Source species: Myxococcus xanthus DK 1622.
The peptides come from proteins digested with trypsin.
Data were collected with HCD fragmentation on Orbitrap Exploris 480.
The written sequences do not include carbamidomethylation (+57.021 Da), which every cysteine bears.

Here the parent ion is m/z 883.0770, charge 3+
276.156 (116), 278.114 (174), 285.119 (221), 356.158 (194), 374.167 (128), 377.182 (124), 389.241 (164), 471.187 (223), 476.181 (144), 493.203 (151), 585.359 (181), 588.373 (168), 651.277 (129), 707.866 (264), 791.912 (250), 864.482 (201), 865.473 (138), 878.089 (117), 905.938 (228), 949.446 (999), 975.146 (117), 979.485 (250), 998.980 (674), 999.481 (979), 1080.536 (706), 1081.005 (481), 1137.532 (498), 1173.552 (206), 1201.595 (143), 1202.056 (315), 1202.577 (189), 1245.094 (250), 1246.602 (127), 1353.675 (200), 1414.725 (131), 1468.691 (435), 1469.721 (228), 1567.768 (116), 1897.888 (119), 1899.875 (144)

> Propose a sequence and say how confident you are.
{"SASGANYVSNEVDCLTDFEAKLEK": 0.99}

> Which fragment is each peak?
- 276.156: y2
- 389.241: y3
- 588.373: y5
- 864.482: y7
- 1353.675: y11
- 1468.691: y12
- 1567.768: y13
- 905.938: y15^2+
- 1897.888: y16
- 949.446: y16^2+
- 998.980: y17^2+
- 1137.532: y19^2+
- 374.167: b5
- 651.277: b7
- 285.119: b4-18
- 356.158: b5-18
- 471.187: b6-17
- 278.114: int(NY)
- 377.182: int(NYV)
- 999.481: y17^2+ isotope

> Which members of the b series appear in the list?
b5 and b7.

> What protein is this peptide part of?
2-oxoisovalerate dehydrogenase subunit alpha (MXAN_4564, Q1D3P1), residues 266 to 289.

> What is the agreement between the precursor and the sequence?
The expected m/z is 883.0779, making the error -1.0 ppm.

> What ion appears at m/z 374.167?
The ion observed at m/z 374.167 is b5. It represents the first 5 residues (SASGA), charge 1+.